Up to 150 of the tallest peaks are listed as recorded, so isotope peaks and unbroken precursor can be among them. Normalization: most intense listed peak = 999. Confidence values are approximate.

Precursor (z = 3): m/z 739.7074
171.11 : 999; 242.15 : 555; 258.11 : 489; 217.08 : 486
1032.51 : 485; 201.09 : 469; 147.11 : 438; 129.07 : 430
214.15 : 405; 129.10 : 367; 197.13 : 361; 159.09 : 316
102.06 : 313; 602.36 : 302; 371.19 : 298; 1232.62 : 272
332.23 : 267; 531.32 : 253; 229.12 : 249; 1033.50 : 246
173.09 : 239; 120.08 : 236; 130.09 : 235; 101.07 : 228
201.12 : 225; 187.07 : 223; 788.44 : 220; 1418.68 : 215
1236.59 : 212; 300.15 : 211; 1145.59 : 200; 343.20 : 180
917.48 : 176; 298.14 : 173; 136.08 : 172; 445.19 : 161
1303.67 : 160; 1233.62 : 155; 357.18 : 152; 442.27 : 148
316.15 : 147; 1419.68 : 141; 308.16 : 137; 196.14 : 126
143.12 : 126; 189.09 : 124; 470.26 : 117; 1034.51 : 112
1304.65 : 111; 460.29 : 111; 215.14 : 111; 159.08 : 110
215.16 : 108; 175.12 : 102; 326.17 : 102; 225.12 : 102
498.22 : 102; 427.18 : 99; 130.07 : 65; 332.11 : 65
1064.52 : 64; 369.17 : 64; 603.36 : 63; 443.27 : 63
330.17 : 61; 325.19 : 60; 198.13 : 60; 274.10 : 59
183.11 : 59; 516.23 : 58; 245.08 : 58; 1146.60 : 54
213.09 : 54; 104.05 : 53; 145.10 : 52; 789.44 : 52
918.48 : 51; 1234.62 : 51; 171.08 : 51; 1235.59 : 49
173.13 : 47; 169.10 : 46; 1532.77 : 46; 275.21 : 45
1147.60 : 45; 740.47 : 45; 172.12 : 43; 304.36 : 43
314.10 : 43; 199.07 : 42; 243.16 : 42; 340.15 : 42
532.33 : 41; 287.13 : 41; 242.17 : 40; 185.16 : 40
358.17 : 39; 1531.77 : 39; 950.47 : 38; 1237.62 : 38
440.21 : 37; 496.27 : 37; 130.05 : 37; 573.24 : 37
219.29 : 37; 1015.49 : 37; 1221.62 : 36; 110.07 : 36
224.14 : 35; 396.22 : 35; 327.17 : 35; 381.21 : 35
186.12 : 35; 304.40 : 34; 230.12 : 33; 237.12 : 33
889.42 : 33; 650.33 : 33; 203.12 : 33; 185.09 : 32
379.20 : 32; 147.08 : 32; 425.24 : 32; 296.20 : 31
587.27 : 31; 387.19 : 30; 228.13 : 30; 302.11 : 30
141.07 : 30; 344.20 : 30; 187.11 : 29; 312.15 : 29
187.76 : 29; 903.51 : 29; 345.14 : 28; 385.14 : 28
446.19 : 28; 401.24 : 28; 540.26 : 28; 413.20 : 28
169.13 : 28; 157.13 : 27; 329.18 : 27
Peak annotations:
171.11 b2
242.15 b3
258.11 internal GAE
217.08 internal SE
1032.51 y9
201.09 internal AE
147.11 y1
129.07 internal GA
214.15 a3
129.10 y1-H2O
159.09 imm(W)
102.06 imm(E)
602.36 y6
371.19 b4
1232.62 y11
332.23 y3
531.32 y5
229.12 internal EV
1033.50 y9 M+1
173.09 internal AE-CO
130.09 y1-NH3
101.07 imm(Q)
201.12 internal SI
187.07 internal DA
788.44 y7
1418.68 y13
300.15 internal AEV
1145.59 y10
343.20 a4
917.48 y8
298.14 internal EVS-H2O
445.19 internal EVSE
1303.67 y12
1233.62 y11 M+1
357.18 internal GAEV
442.27 a5
316.15 internal EVS
1419.68 y13 M+1
143.12 a2
189.09 internal SE-CO
470.26 b5
1034.51 y9 M+2
460.29 y4
159.08 internal AS
215.16 a3 M+1
603.36 y6 M+1
443.27 a5 M+1
330.17 internal SEL
274.10 internal DAS
183.11 internal SI-H2O
245.08 internal DE
1146.60 y10 M+1
789.44 y7 M+1
918.48 y8 M+1
1234.62 y11 M+2
173.13 internal SI-CO
169.10 internal VS-H2O
1532.77 y14 M+1
275.21 y2
1147.60 y10 M+2
172.12 b2 M+1
199.07 internal SE-H2O
243.16 b3 M+1
532.33 y5 M+1
1531.77 y14
1015.49 y9-NH3
224.14 b3-H2O
186.12 internal GK
141.07 internal AS-H2O
187.11 internal VS
312.15 internal SEL-H2O
446.19 internal EVSE M+1
Putative peptide: LGAEVSELDASIDEWAAQGKK (99%)
PTMs: none
Explained intensity: 76%
Bond coverage: 18 of 20
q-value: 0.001
Protein match: Methyltransferase domain-containing protein (PCOR1329_LOCUS35167, A0ABN9T3K1)
Protein positions: 461-481
Precursor neutral mass: 2216.100 Da
Order taken from the database: L1-G2, S6-E7

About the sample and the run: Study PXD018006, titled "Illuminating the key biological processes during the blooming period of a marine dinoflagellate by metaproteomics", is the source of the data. Sample origin: Prorocentrum donghaiense. Recorded for this sample: material: cells (field phytoplankton); setting: coastal sea, dinoflagellate bloom area; extract: tryptic peptides, high-pH reversed-phase fraction. Enzyme used for proteolysis: trypsin. Instrument = Q Exactive HF; fragmentation = HCD.